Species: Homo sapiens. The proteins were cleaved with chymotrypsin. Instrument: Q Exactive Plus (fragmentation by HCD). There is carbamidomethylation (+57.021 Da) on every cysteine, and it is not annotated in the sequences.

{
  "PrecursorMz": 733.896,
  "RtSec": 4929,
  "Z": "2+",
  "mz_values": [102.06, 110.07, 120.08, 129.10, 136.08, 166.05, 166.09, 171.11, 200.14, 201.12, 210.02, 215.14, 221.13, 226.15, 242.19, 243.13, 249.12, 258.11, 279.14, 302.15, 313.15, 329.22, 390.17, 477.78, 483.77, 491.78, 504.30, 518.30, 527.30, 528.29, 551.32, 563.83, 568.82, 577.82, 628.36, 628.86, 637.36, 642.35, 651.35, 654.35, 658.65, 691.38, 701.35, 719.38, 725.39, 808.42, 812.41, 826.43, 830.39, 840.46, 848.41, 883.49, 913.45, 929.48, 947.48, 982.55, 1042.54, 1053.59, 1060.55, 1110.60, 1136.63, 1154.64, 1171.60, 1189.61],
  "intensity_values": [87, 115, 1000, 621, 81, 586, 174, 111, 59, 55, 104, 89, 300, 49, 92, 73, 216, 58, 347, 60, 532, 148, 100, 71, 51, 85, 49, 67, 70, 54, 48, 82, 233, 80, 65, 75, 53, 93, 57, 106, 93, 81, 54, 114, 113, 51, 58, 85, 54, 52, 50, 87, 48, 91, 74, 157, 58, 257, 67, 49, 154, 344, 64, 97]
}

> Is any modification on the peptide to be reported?
No, none to report.

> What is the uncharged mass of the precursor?
The value is 1465.777 Da, the product of (m/z − 1.00728) and 2.

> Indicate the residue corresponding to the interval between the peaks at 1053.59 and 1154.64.
The interval measures 101.05 and matches threonine (T), residue mass 101.05.

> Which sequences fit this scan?
KLSPKAEEVATFF (confidence 99%)

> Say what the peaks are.
102.06 = E immonium | 120.08 = F immonium | 166.09 = y1 | 171.11 = internal VA | 200.14 = internal KA | 201.12 = internal LS | 221.13 = internal TF-CO | 226.15 = internal PK | 242.19 = b2 | 249.12 = internal TF | 313.15 = y2 | 329.22 = b3 | 491.78 = b9²⁺ | 518.30 = b10-H2O²⁺ | 527.30 = b10²⁺ | 568.82 = b11-H2O²⁺ | 577.82 = b11²⁺ | 642.35 = b12-H2O²⁺ | 651.35 = b12²⁺ | 654.35 = internal PKAEEV | 725.39 = precursor-NH3²⁺ | 883.49 = b8 | 982.55 = b9 | 1053.59 = b10 | 1136.63 = b11-H2O | 1154.64 = b11

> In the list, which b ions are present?
b2, b3, b8, b9, b10, b11 and b12.

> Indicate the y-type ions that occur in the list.
y1 and y2.

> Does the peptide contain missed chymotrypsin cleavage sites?
missed=2; after L2 and F12.